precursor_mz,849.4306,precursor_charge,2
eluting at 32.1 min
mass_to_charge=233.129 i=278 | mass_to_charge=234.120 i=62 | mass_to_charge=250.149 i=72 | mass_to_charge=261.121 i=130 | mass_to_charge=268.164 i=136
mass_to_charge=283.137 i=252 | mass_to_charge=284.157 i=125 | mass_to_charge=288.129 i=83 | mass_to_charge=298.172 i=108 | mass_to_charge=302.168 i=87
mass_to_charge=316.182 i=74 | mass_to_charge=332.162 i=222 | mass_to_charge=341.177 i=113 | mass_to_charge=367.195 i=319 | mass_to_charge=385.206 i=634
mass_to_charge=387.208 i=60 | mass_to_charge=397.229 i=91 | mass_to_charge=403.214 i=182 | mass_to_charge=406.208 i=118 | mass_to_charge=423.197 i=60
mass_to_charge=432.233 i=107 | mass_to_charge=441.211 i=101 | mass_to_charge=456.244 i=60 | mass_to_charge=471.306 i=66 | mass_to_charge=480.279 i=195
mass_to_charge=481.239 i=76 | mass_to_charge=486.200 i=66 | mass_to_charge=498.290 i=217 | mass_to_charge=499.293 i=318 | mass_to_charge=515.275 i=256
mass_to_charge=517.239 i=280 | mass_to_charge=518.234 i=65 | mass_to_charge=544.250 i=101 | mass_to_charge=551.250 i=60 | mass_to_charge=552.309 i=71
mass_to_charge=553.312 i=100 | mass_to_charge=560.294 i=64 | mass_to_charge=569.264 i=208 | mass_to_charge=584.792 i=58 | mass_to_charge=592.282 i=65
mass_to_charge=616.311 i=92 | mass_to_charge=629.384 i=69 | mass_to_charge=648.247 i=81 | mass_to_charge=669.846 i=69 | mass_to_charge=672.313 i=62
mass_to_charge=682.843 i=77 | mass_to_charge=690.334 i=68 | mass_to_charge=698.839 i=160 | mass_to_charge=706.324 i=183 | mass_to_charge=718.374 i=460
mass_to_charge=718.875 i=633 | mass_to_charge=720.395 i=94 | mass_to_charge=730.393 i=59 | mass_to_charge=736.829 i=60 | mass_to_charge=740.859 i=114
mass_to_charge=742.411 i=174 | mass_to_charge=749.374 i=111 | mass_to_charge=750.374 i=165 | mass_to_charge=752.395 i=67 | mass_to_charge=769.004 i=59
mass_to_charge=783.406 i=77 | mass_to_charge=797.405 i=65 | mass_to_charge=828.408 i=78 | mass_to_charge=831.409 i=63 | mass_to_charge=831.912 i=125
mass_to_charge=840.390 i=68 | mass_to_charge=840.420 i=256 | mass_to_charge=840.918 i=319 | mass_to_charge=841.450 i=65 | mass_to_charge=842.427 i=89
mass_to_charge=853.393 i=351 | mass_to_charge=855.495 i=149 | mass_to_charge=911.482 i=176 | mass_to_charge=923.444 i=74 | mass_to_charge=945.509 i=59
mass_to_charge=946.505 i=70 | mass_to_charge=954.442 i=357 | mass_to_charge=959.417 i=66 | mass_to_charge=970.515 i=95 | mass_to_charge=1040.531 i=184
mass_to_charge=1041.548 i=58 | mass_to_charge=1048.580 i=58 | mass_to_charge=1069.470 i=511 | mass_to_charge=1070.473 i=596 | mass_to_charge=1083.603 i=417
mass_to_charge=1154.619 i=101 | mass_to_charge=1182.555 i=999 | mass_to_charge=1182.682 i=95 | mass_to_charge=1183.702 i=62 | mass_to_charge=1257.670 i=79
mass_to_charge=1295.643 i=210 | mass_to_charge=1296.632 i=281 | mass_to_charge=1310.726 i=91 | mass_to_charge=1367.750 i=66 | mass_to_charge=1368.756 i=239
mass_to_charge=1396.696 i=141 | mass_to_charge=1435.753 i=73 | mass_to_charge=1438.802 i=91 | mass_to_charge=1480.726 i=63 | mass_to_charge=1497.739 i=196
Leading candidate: unassigned
Precursor neutral mass: 1696.847 Da

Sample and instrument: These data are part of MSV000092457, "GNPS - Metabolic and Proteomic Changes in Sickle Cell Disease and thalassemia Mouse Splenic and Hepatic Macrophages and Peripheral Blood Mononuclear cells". The sample derives from Mus musculus. Recorded for this sample: material: spleen macrophages; health: beta-thalassemia; genotype: Hbbth3/+ (heterozygous beta1/beta2 globin deletion). Proteolysis: trypsin. Mass spectrometer used: timsTOF Pro 2.